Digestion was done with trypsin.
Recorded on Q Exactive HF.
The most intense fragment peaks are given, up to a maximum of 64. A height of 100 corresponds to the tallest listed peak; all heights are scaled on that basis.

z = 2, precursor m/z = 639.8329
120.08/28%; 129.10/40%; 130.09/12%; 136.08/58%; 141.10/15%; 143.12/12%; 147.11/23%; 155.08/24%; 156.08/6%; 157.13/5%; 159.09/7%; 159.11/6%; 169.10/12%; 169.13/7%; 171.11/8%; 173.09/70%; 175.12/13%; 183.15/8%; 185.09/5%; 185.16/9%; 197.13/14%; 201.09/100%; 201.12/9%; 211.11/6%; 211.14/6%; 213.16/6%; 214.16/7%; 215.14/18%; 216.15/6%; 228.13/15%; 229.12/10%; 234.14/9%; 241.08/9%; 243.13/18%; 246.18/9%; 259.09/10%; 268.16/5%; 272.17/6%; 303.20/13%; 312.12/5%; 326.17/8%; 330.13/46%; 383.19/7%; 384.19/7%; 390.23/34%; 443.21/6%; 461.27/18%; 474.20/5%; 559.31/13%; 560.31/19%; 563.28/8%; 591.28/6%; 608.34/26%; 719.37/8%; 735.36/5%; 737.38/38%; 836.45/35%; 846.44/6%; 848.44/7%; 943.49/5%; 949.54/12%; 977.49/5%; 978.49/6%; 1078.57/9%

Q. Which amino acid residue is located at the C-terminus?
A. K, that is, lysine.

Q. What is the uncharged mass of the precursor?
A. Neutral mass: 1277.651 Da; formula: (m/z − 1.00728) × 2.

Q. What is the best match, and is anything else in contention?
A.
1. AEELVEFASGVK, very strong, 99%

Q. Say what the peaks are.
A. 147.11 is y(1) | 246.18 is y(2) | 303.20 is y(3) | 390.23 is y(4) | 461.27 is y(5) | 608.34 is y(6) | 737.38 is y(7) | 836.45 is y(8) | 201.09 is b(2) | 330.13 is b(3) | 443.21 is b(4) | 129.10 is y(1)-H2O | 130.09 is y(1)-NH3 | 719.37 is y(7)-H2O | 312.12 is b(3)-H2O | 173.09 is a(2) | 185.16 is internal-LV-CO | 201.12 is internal-VE-CO | 211.11 is internal-VE-H2O | 213.16 is internal-LV | 215.14 is internal-EL-CO | 229.12 is internal-VE | 241.08 is internal-EE-H2O | 243.13 is internal-EL | 259.09 is internal-EE | 120.08 is F immonium | 216.15 is internal-EL-CO 13C

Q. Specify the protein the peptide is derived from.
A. ATP synthase subunit alpha (An16g07410, A0A254U3Q8, Aspergillus niger), residues 95 to 106; number of other genes with the same peptide: 6.

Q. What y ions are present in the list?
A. y1, y2, y3, y4, y5, y6, y7 and y8.

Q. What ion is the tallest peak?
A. Identity of m/z 201.09: b(2) - the first 2 residues (AE), charge 1+.

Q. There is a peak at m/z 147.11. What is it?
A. Peak at m/z 147.11, assigned y(1): the last residue (K), charge 1+.